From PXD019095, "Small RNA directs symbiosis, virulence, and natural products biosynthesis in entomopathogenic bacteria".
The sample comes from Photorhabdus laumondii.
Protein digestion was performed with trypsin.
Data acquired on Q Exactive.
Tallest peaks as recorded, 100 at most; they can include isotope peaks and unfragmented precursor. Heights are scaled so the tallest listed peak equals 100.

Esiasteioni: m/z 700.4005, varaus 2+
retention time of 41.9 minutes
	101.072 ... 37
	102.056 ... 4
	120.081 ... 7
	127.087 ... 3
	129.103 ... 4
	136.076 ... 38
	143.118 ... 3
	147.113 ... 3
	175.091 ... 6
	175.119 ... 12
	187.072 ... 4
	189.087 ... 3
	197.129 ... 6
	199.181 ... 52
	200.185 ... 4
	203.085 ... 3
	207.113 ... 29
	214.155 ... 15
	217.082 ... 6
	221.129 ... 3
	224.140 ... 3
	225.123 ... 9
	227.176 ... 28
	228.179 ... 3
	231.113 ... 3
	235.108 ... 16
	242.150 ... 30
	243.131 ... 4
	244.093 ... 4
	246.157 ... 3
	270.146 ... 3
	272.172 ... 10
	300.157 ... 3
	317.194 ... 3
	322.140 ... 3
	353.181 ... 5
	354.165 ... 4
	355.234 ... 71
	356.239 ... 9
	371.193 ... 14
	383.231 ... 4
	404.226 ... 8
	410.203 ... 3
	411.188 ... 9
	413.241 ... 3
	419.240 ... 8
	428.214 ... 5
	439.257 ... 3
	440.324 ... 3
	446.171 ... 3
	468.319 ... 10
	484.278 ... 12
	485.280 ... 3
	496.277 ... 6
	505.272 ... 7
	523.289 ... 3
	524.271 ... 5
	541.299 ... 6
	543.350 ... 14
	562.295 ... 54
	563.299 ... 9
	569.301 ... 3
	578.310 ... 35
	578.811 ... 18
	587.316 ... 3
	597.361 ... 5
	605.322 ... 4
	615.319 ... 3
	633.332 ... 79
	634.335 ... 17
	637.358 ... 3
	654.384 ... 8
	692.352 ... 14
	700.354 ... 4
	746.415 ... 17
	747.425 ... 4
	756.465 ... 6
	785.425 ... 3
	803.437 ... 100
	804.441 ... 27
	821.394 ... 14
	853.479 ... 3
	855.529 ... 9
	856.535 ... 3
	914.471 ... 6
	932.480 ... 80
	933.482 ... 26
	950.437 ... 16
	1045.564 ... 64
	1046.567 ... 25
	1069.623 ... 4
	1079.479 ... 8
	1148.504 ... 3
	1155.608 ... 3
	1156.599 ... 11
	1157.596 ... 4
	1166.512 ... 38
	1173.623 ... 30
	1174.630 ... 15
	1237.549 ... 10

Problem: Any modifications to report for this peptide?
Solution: None.

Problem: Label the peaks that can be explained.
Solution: y1 +R (175.119), y2 +A (246.157), y3 +A (317.194), y4 +S (404.226), y5 +T (505.272), y6 +G (562.295), y7 +A (633.332), y8 +I (746.415), y9 +G (803.437), y10 +E (932.480), y11 +L (1045.564), y11(2+) (523.289), y12 +Q (1173.623), y12(2+) (587.316), b2 +II (227.176), b3 +Q (355.234), b4 +L (468.319), b5 +E (597.361), b6 +G (654.384), y7-H2O (615.319), y9-H2O (785.425), y10-H2O (914.471), y12-H2O (1155.608), y12-NH3 (1156.599), y12-H2O(2+) (578.310), b6-NH3 (637.358), a2 (199.181), a4 (440.324), internal EG (187.072), internal TS (189.087), internal IQ-CO (214.155), internal LE-H2O (225.123), internal IQ (242.150), internal LE (243.131), internal LEG (300.157), internal QLE-H2O (353.181), internal QLE (371.193), internal LEGI (413.241), internal QLEG (428.214), internal IQLE (484.278), Q immonium (101.072), E immonium (102.056), a2 13C (200.185), b2 13C (228.179), b3 13C (356.239), internal IQLE 13C (485.280), y6 13C (563.299), y12-H2O(2+) 13C (578.811), y7 13C (634.335), y8 13C (747.425), y9 13C (804.441), y10 13C (933.482), y11 13C (1046.567), y12-NH3 13C (1157.596), y12 13C (1174.630)

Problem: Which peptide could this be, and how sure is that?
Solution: IIQLEGIAGTSAAR (prob. 99%)
Probable co-eluting peptide: YASEEESWFPR, charge 2, m/z 700.81; its peaks: b2 (235.108), y2 (272.172), b3 (322.140), y3 (419.240), y4 (605.322), y5 (692.352), y6 (821.394), y7 (950.437), y8 (1079.479), y9 (1166.512), y10 (1237.549)